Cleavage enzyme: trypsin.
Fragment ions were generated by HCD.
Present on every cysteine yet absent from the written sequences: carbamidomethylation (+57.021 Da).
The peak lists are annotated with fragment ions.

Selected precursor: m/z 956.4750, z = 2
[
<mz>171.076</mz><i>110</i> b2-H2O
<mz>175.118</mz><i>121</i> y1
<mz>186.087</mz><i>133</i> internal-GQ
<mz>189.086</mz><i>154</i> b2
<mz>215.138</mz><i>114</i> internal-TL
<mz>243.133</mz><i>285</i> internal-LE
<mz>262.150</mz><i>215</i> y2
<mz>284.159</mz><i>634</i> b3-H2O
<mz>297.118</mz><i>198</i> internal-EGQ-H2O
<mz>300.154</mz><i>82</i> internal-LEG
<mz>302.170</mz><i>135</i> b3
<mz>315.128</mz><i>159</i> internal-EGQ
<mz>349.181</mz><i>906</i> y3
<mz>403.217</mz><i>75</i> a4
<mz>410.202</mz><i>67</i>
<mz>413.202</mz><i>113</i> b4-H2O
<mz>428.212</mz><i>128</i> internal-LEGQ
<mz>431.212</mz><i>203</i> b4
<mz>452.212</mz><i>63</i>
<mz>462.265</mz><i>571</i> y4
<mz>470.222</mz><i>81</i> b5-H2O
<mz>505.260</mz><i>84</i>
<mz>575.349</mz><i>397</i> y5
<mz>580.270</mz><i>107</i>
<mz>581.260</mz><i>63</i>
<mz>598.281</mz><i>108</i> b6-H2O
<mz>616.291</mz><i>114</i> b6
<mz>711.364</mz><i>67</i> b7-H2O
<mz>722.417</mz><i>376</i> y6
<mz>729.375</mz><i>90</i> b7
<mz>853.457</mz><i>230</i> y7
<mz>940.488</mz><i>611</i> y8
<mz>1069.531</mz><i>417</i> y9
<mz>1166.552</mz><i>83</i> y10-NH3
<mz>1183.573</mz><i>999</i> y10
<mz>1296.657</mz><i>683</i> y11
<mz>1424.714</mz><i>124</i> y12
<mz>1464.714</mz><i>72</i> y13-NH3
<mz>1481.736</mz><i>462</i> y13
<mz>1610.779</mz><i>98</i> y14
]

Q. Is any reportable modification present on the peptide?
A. No reportable modification.

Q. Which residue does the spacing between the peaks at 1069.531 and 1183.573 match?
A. Spacing 114.042 -> asparagine (N), residue mass 114.043.

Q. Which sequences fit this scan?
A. STLEGQLNESMFLLSSR, probability 0.99

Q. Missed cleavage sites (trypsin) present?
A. It has none.

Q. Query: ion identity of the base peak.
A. mz=1183.573; ion=y10; description=the last 10 residues (NESMFLLSSR), charge 1+

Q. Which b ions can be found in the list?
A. b2, b3, b4, b6 and b7.